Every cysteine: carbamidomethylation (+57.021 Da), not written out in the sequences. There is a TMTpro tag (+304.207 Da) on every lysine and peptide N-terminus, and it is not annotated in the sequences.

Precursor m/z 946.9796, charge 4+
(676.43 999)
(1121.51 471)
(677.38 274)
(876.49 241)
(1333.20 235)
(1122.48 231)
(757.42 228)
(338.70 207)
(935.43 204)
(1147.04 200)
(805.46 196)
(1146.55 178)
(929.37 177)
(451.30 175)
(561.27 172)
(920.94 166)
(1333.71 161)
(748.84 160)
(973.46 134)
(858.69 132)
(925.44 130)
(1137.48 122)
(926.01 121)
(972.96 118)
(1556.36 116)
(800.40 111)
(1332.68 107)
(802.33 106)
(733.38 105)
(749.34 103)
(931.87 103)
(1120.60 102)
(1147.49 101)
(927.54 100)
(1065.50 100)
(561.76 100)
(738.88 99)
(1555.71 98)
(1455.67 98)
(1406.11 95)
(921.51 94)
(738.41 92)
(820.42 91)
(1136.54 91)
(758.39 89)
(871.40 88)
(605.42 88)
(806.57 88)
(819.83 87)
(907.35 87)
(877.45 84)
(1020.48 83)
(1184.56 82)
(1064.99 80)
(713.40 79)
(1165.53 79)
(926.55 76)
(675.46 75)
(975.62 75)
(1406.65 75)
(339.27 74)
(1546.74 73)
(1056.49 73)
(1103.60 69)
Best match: TAQQN[Deamidated]GDTPEAQGLDITTYGESNLVAEPQK
P(correct): 80%
Observed mass: 3783.889 Da
Matched peaks:
| m/z | ion |
|---|---|
| 451.30 | y1 |
| 676.43 | y3 |
| 338.70 | y3^2 |
| 805.46 | y4 |
| 876.49 | y5 |
| 975.62 | y6 |
| 738.41 | y11^2 |
| 920.94 | y14^2 |
| 1332.68 | y22^2 |
| 605.42 | b3 |
| 733.38 | b4 |
| 1020.48 | b7 |
| 1121.51 | b8 |
| 1546.74 | b12 |
| 973.46 | b16^2 |
| 1406.11 | b24^2 |
| 1455.67 | b25^2 |
| 1555.71 | b27^2 |
| 1103.60 | b8-H2O |
| 1064.99 | b18-H2O^2 |
| 1146.55 | b19-H2O^2 |
| 561.27 | y2-H2O or b8^2 |
| 820.42 | a5 or y12^2 |
| 1184.56 | y19^2 or b20^2 |
| 677.38 | y3+i |
| 806.57 | y4+i |
| 877.45 | y5+i |
| 1122.48 | b8+i |

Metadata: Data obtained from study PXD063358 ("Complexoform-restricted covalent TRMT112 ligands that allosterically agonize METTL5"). This sample is of Homo sapiens origin. The proteins were cleaved with trypsin. Spectra were acquired by CID fragmentation. Fragment masses are of low resolution, good to about 0.5 m/z.